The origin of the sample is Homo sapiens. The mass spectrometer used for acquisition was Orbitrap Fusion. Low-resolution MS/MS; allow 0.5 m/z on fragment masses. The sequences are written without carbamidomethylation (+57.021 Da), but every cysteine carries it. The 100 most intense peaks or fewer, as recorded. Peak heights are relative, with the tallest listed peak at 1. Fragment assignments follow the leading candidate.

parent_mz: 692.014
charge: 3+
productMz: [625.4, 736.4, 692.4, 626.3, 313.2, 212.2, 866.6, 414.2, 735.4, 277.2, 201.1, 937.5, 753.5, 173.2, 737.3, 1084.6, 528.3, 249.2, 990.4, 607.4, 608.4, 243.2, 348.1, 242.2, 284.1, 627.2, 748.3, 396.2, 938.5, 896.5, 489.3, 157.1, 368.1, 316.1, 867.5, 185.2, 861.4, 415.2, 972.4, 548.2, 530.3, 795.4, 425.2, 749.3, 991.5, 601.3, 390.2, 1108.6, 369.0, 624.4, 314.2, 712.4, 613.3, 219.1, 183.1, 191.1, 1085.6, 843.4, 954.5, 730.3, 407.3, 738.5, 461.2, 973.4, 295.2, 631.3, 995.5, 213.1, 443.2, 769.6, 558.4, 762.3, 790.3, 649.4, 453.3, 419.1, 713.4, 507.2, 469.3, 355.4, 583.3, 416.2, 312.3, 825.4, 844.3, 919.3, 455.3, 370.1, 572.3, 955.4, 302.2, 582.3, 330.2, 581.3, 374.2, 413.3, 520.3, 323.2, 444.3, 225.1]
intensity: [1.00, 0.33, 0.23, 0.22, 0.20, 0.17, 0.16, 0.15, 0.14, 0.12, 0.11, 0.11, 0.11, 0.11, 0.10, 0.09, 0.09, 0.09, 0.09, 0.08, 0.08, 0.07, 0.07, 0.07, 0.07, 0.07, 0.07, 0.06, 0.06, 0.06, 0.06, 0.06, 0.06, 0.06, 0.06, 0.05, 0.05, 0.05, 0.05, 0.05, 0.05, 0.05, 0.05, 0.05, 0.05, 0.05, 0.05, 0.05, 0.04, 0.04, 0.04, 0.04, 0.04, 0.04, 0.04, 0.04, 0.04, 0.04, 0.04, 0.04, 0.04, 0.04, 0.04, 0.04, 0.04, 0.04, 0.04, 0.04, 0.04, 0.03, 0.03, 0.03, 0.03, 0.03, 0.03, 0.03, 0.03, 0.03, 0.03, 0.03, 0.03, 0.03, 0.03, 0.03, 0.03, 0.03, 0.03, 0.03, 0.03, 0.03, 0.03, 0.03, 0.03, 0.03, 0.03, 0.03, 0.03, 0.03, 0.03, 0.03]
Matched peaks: y2 +GK[+8.0142] 212.2; y3 +T 313.2; y4 +T 414.2; y5 +N 528.3; y6 +P 625.4; y7 +Q 753.5; y8 +I 866.6; y9++ +A 469.3; y10 +F 1084.6; b2 +VT 201.1; b3 +T 302.2; b5 +MD 548.2; b7 +AE 748.3; b8 +L 861.4; b9 +E 990.4; y3-H2O 295.2; y4-H2O 396.2; y7-H2O 735.4; y7-NH3 736.4; b2-H2O 183.1; b3-H2O 284.1; b5-H2O 530.3; b7-H2O 730.3; b8-H2O 843.4; a2 173.2; y11++ or y6-H2O 607.4; y9 or y17++ 937.5; y6 isotope 626.3; y7-NH3 isotope 737.3; y8 isotope 867.5; b9 isotope 991.5; y10 isotope 1085.6
Interpretation: VTTMDAELEFAIQPNTTGK[+8.0142], probability 99%
Chemical formula: C83[13C]6H144N20[15N]2O32S | Theoretical neutral mass: 2073.0180 Da | Intensity explained: 56% | Bonds covered: 14 of 18